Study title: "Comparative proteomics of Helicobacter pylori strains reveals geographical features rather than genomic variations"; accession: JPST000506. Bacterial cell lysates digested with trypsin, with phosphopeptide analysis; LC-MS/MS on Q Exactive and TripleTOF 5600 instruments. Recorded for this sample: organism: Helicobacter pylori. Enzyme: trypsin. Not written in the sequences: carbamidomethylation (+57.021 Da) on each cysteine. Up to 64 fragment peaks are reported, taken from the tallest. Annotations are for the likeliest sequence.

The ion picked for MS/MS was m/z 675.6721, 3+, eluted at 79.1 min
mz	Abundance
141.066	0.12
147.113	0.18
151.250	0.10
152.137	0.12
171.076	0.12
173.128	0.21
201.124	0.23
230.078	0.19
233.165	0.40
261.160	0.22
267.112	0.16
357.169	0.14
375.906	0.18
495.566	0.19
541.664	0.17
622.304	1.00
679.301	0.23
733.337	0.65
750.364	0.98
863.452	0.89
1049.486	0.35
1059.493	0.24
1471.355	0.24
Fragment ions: {"y1+ +K": 147.113, "y6+": 622.304, "y7+ +Q": 750.364, "y8+ +L": 863.452, "b2+ +IF": 261.160, "b9+": 1049.486, "y7-NH3+": 733.337, "a2+": 233.165, "internal ND": 230.078}
Peptide call: IFTSNDIEEILQSSEATK (0.90)
Mods: none | Calculated monoisotopic mass: 2023.9950 Da | Mass error: -0.3 ppm | Bonds covered: 6 of 17 | Stretches of unproven order: I1-F2, T3-E9, S13-T17